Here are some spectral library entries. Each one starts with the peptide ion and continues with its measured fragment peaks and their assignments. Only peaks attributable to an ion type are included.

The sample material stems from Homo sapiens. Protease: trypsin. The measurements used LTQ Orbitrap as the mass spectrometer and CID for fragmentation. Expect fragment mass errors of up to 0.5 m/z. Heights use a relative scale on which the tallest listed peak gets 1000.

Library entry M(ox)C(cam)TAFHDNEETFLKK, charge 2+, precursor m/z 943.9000
[
	764.4,237 <b6>
	790.5,387 <y13^2>
	1008.7,297 <y8>
	1122.5,297 <b9>
	1123.7,835 <y9>
	1124.7,536 <y9 13C>
	1251.5,378 <b10>
	1252.6,158 <b10 13C>
	1260.7,1000 <y10>
	1261.8,680 <y10 13C>
	1352.6,202 <b11>
	1407.8,473 <y11>
	1408.7,451 <y11 13C>
	1478.9,253 <y12>
	1499.7,393 <b12>
	1612.7,438 <b13>
	1613.7,158 <b13 13C>
]
Reliability: firm